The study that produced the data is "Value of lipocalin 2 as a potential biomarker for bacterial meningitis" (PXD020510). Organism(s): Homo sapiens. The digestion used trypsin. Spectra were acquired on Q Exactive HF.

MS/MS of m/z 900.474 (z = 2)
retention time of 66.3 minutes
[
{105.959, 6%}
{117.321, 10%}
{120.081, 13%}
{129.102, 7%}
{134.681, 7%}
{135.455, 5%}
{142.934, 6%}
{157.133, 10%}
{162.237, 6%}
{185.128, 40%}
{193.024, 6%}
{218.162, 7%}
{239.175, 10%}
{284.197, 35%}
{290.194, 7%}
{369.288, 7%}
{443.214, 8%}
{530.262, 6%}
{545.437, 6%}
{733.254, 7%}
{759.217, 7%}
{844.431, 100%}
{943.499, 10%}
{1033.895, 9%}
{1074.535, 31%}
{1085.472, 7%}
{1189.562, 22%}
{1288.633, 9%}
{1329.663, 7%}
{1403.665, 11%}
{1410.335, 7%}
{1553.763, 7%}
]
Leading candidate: ALVIDVDMVPSEGLWR
Assignment confidence: secure
Modifications: none; Formula: C81H130N20O24S; Calculated monoisotopic mass: 1798.9288 Da; Share of listed intensity explained: 63%; Backbone bonds with an ion: 8 of 15; Protein: Beta-1,4-glucuronyltransferase 1 (B4GAT1, O43505); Protein positions: 223-238
Peaks accounted for:
  157.133 a2+
  185.128 b2+
  284.197 b3+
  443.214 internal IDVD
  844.431 y7+
  943.499 y8+
  1074.535 y9+
  1189.562 y10+
  1288.633 y11+
  1403.665 y12+